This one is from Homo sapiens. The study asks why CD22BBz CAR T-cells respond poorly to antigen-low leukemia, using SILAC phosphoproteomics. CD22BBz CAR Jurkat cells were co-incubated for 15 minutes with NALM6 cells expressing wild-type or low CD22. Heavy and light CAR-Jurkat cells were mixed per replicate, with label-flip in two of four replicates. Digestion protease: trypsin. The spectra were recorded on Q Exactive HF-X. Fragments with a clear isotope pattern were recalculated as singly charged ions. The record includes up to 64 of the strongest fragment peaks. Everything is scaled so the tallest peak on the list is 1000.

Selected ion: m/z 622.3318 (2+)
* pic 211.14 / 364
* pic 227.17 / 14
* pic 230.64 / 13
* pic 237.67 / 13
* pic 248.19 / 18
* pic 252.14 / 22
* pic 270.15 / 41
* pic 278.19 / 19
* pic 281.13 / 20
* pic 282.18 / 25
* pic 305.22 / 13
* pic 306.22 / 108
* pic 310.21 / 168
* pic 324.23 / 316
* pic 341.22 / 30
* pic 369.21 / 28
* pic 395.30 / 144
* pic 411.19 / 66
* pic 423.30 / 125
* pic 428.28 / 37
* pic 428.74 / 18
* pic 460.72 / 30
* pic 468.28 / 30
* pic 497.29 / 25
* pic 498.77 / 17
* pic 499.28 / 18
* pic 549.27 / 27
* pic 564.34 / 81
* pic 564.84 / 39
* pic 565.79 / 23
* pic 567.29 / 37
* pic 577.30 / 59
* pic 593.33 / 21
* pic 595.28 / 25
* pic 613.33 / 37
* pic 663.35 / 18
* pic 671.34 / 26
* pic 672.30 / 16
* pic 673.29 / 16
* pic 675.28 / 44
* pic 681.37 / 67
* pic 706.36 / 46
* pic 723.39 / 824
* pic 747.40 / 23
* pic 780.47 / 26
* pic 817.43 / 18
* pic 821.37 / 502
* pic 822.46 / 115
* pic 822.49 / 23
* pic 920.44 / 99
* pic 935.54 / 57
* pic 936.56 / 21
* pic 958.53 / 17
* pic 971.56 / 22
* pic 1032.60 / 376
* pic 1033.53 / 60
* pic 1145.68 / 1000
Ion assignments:
- b(2), 211.14
- b(3)-H2O, 306.22
- PLV internal, 310.21
- b(3), 324.23
- a(4), 395.30
- y(6)^2+, 411.19
- b(4), 423.30
- y(3), 428.28
- y(7)^2+, 460.72
- y(8)-H3PO4^2+, 468.28
- y(4)-H3PO4, 497.29
- y(9)^2+, 565.79
- y(4), 595.28
- precursor-H2O^2+, 613.33
- y(6)-H3PO4, 723.39
- y(6), 821.37
- y(7)-H3PO4, 822.46
- y(7), 920.44
- y(8)-H3PO4, 935.54
- y(9)-H3PO4, 1032.60
- y(8), 1033.53
Rank 1: LPLVPES(ph)PRR (99%)
Calculated mass: 1242.6486 Da
Precursor mass error: +0.4 ppm
Share of listed intensity explained: 64%
Bonds covered: 6 of 9
Protein match: Zinc finger C3HC-type protein 1 (ZC3HC1, Q86WB0)
Protein's organism: Homo sapiens
Order taken from the database: P5-E6, P8-R10